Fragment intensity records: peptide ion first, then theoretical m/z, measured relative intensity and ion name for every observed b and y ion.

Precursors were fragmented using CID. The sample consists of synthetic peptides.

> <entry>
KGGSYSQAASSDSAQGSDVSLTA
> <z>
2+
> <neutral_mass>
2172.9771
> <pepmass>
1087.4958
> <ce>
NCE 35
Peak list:
{391.22, 20} [y4]
{490.29, 30} [y5]
{493.24, 60} [b5]
{570.25, 20} [b12++]
{580.27, 40} [b6]
{605.31, 10} [y6]
{613.77, 10} [b13++]
{649.29, 20} [b14++]
{692.35, 20} [y7]
{708.33, 160} [b7]
{713.32, 40} [b15++]
{741.83, 20} [b16++]
{749.37, 90} [y8]
{779.37, 220} [b8]
{785.34, 50} [b17++]
{842.86, 190} [b18++]
{850.41, 480} [b9]
{877.43, 190} [y9]
{892.39, 270} [b19++]
{935.91, 260} [b20++]
{937.44, 300} [b10]
{948.46, 100} [y10]
{992.45, 400} [b21++]
{1024.47, 310} [b11]
{1035.50, 200} [y11]
{1042.97, 999} [b22++]
{1139.50, 260} [b12]
{1150.52, 40} [y12]
{1226.53, 120} [b13]
{1237.55, 130} [y13]
{1297.57, 320} [b14]
{1324.59, 230} [y14]
{1395.62, 130} [y15]
{1425.62, 490} [b15]
{1466.66, 80} [y16]
{1482.65, 80} [b16]
{1569.68, 120} [b17]
{1594.72, 30} [y17]
{1681.75, 40} [y18]
{1684.70, 120} [b18]
{1783.77, 260} [b19]
{1870.80, 40} [b20]

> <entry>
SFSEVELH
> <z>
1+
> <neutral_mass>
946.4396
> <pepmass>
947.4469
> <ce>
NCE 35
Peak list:
{269.16, 137} [y2]
{322.14, 59} [b3]
{398.20, 529} [y3]
{451.18, 157} [b4]
{497.27, 450} [y4]
{550.25, 274} [b5]
{626.31, 215} [y5]
{679.29, 842} [b6]
{713.35, 529} [y6]
{792.38, 999} [b7]
{860.41, 39} [y7]

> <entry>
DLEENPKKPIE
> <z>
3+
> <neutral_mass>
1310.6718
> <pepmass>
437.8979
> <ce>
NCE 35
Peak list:
{229.12, 327} [b2]
{356.22, 17} [y6++]
{358.16, 34} [b3]
{413.70, 69} [b7++]
{477.77, 810} [y8++]
{542.29, 999} [y9++]
{598.83, 17} [y10++]